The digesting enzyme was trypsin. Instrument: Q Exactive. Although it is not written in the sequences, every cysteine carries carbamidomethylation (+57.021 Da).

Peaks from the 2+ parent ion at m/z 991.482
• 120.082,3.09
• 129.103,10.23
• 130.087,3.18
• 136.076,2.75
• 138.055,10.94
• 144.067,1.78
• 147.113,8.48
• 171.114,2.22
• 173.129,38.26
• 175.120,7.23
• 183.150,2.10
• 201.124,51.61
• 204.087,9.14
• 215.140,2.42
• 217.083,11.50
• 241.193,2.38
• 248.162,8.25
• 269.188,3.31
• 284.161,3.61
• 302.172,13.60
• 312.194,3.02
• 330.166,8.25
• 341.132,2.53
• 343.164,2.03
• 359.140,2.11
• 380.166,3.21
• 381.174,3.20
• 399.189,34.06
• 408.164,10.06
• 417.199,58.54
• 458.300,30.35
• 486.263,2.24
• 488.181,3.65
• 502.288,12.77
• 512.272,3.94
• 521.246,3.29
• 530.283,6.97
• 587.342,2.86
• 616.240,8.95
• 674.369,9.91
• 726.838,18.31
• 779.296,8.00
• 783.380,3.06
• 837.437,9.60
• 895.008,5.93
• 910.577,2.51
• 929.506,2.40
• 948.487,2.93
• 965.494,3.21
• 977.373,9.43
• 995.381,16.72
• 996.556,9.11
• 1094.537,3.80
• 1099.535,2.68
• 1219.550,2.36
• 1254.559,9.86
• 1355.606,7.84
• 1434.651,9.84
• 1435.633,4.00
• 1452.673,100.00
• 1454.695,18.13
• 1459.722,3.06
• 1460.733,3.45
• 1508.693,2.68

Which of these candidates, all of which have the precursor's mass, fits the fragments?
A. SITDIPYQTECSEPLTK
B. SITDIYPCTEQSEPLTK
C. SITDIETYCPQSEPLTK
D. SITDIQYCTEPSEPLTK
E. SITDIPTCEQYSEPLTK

Choose E, SITDIPTCEQYSEPLTK. Matched b and y ion counts: 13 for A, 12 for B, 12 for C, 12 for D and 17 for E.

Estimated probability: 0.99
Fragment ions: 129.103 (y1-H2O+), 130.087 (y1-NH3+), 136.076 (immonium Y), 147.113 (y1+), 173.129 (a2+), 201.124 (b2+), 215.140 (internal-IT), 217.083 (internal-TD), 248.162 (y2+), 284.161 (b3-H2O+), 302.172 (b3+), 312.194 (internal-IPT), 330.166 (internal-ITD), 359.140 (internal-PTC), 399.189 (b4-H2O+), 417.199 (b4+), 458.300 (y4+), 488.181 (internal-PTCE), 502.288 (a5+), 512.272 (b5-H2O+), 530.283 (b5+), 587.342 (y5+), 616.240 (internal-PTCEQ), 674.369 (y6+), 726.838 (y12++), 783.380 (y13++), 837.437 (y7+), 965.494 (y8+), 1094.537 (y9+), 1254.559 (y10+), 1355.606 (y11+), 1434.651 (y12-H2O+), 1435.633 (y12-NH3+), 1452.673 (y12+)